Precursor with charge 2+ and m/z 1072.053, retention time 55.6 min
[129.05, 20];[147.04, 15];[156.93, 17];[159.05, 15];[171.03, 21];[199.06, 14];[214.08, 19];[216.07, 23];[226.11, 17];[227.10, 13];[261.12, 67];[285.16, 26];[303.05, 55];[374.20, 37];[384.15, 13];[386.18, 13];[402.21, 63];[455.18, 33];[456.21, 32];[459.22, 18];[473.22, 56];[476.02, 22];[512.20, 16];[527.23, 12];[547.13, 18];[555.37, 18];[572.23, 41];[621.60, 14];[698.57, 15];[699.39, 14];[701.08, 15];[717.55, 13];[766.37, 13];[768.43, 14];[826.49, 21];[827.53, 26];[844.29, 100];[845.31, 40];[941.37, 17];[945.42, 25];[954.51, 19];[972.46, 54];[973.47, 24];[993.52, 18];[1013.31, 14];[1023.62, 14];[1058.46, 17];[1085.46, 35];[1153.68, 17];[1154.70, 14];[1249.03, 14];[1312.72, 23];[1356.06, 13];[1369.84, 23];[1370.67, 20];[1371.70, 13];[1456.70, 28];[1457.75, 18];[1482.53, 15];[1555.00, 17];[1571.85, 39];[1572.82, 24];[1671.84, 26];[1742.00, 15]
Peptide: STNVAVDSGGGLLKPTVASQNQ (99%)
Theoretical neutral mass: 2142.0917 Da; Backbone bonds with an ion: 14 of 21; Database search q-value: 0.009; Source protein: Isoform 2 of Phosphatidylinositol-binding clathrin assembly protein (Picalm, Q7M6Y3-2); Location: 447-468; Organism: Mus musculus; Specificity: one end was not made by the enzyme; Stretches of unproven order: S1-N3, P15-V17, A18-Q20
Fragment ions: 129.05 = y1-H2O, 147.04 = y1, 171.03 = b2-H2O, 261.12 = y2, 285.16 = b3-H2O, 303.05 = b3, 374.20 = a4, 384.15 = b4-H2O, 402.21 = b4, 455.18 = b5-H2O, 459.22 = y4-NH3, 473.22 = b5, 547.13 = y5, 555.37 = b6-NH3, 572.23 = b6, 844.29 = y8, 845.31 = y8 iso1, 945.42 = b11, 954.51 = y9-H2O, 972.46 = y9, 973.47 = y9 iso1, 1058.46 = b12, 1085.46 = y10, 1312.72 = y13, 1369.84 = y14, 1370.67 = y14 iso1, 1456.70 = y15, 1457.75 = y15 iso1, 1571.85 = y16, 1572.82 = y16 iso1, 1742.00 = y18

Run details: Origin (species): Mus musculus. Recorded for this sample: strain: Swiss; material: brain synaptic membrane fraction; time: postnatal day 15. Enzyme: trypsin. Fragmentation was carried out by HCD, with Orbitrap Fusion as the instrument. Fragment masses are of low resolution, good to about 0.5 m/z.